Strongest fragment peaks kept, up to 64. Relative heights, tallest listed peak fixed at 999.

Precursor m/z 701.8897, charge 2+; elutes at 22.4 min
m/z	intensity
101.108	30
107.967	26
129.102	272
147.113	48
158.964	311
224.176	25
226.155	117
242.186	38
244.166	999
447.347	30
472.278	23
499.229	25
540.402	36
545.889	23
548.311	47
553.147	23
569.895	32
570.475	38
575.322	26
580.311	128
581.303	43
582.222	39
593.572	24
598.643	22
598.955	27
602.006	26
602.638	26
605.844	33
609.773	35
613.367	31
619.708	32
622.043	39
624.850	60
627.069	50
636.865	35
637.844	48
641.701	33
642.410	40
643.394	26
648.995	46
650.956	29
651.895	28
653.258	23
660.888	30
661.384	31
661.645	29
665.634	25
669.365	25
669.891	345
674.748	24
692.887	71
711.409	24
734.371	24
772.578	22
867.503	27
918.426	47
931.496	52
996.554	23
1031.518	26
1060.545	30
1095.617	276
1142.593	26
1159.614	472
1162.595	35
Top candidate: KLTEGVLM(+15.99)RDPK (99%)
Mods: oxidation on M8 | Mass error: -0.1 ppm | Intensity explained: 66% | Cleavages seen: 6 of 11 | Taxon: Homo sapiens | Neutral mass: 1401.765 Da | Stretches of unproven order: G5-D10
Peaks accounted for: a(1) 101.108; y(1)-H2O 129.102; y(1) 147.113; b(2)-H2O 224.176; y(2)-H2O 226.155; b(2) 242.186; y(2) 244.166; b(4) 472.278; b(10)^2 580.311; y(10)^2 581.303; y(11)-CH4SO^2 605.844; y(11)^2 637.844; prec-CH4SO^2 669.891; prec-H2O^2 692.887; y(8)-CH4SO 867.503; y(8) 931.496; y(9)-CH4SO 996.554; y(9) 1060.545; b(10)-CH4SO 1095.617; b(10)-NH3 1142.593; b(10) 1159.614

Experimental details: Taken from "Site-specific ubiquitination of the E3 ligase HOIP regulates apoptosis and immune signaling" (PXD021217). The sample is from Homo sapiens. Sample details: strain: HEK293T; material: cells; extract: GST-linear TUBE pulldown, in-gel tryptic digest. Digestion protease: trypsin. MS/MS on Q Exactive, fragmentation by HCD.